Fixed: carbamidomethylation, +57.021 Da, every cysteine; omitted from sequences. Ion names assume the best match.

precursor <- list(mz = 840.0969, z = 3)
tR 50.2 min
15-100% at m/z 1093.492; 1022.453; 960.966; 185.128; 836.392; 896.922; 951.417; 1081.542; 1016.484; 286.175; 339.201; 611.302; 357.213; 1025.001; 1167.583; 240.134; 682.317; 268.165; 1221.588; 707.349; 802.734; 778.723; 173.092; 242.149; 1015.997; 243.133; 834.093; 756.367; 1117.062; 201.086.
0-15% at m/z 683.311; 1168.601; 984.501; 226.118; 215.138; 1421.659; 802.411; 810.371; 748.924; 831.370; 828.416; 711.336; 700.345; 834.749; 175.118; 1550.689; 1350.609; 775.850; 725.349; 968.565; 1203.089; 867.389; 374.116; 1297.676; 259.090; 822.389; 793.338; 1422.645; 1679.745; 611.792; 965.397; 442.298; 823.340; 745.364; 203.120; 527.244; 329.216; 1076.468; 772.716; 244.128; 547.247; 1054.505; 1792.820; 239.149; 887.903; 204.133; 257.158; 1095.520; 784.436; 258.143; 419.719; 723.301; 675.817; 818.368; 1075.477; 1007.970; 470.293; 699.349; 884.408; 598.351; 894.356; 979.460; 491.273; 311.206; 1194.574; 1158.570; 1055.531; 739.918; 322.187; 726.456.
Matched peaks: AT internal at 173.092, b2 at 185.128, EA internal at 201.086, LE-CO internal at 215.138, ATA-H2O internal at 226.118, EK-H2O internal at 240.134, LQ internal at 242.149, LE internal at 243.133, ATA internal at 244.128, QK internal at 257.158, EK internal at 258.143, EE internal at 259.090, b3-H2O at 268.165, b3 at 286.175, a4 at 329.216, b4-H2O at 339.201, b4 at 357.213, a5 at 442.298, b5 at 470.293, y4 at 491.273, y10²⁺ at 547.247, b6 at 598.351, y11²⁺ at 611.302, y12²⁺ at 675.817, y6 at 707.349, y13²⁺ at 711.336, b7 at 726.456, b14-H2O²⁺ at 739.918, b14²⁺ at 748.924, y14²⁺ at 775.850, y21³⁺ at 778.723, b15²⁺ at 784.436, y7-H2O at 818.368, y15-H2O²⁺ at 831.370, p-H2O³⁺ at 834.093, y7 at 836.392, y16-H2O²⁺ at 887.903, y16²⁺ at 896.922, y8 at 951.417, y17²⁺ at 960.966, b9 at 968.565, y18-H2O²⁺ at 1015.997, y18-NH3²⁺ at 1016.484, y9 at 1022.453, y18²⁺ at 1025.001, y10-H2O at 1075.477, y10-NH3 at 1076.468, y19²⁺ at 1081.542, y10 at 1093.492, y20²⁺ at 1117.062, y21-H2O²⁺ at 1158.570, y21²⁺ at 1167.583, y22-NH3²⁺ at 1194.574, y22²⁺ at 1203.089, y11 at 1221.588, b12 at 1297.676, y12 at 1350.609, y13 at 1421.659, y14 at 1550.689, y15 at 1679.745, y16 at 1792.820
Plausible peptides:
1. LATALQKLEEAEKAADESERGMK	99%
Modified residues: none | Elemental formula: C105H180N30O39S | Calculated monoisotopic mass: 2517.2745 Da | Error: -2.2 ppm | Intensity explained: 75% | Neutral mass: 2517.269 Da

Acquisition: In terms of species, the sample is from Homo sapiens. The sample: clinical group: rheumatoid arthritis; material: CD4+ T cells; treatment: tocilizumab; time: 4 months; method: LC-MS/MS Q Exactive. The proteins were cleaved with trypsin. The technique used to fragment the peptides was HCD.